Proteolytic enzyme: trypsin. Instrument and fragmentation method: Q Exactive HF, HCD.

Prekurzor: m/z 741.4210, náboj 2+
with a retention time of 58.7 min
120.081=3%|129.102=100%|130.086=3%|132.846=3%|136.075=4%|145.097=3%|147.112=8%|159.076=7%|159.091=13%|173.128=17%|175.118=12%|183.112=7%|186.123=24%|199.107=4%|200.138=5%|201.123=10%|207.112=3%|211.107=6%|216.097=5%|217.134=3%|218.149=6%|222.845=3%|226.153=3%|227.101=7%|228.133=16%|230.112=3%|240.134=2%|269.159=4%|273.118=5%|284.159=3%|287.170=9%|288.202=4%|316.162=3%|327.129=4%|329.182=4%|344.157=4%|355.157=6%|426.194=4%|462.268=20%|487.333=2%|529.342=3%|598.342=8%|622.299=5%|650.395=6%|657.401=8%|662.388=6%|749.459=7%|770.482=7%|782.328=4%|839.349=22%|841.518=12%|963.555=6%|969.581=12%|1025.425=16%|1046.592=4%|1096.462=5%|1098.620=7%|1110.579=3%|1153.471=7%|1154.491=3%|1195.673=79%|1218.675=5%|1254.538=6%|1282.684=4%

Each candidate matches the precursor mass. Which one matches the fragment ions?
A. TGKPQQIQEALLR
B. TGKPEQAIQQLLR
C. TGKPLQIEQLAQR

TGKPEQAIQQLLR, candidate B.

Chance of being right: 99%
Fragment matches: 159.076 [b2] | 175.118 [y1] | 269.159 [b3-H2O] | 287.170 [b3] | 288.202 [y2] | 355.157 [internal PEQ] | 426.194 [internal PEQA] | 529.342 [y4] | 598.342 [y10++] | 657.401 [y5] | 662.388 [y11++] | 770.482 [y6] | 841.518 [y7] | 969.581 [y8] | 1098.620 [y9] | 1195.673 [y10]
Likely interfering peptide: LNTGAWGC(cam)C(cam)PFAK, charge 2, m/z 741.33; its peaks: 147.112 [y1] | 218.149 [y2] | 228.133 [b2] | 329.182 [b3] | 462.268 [y4] | 622.299 [y5] | 782.328 [y6] | 839.349 [y7] | 1025.425 [y8] | 1096.462 [y9] | 1254.538 [y11]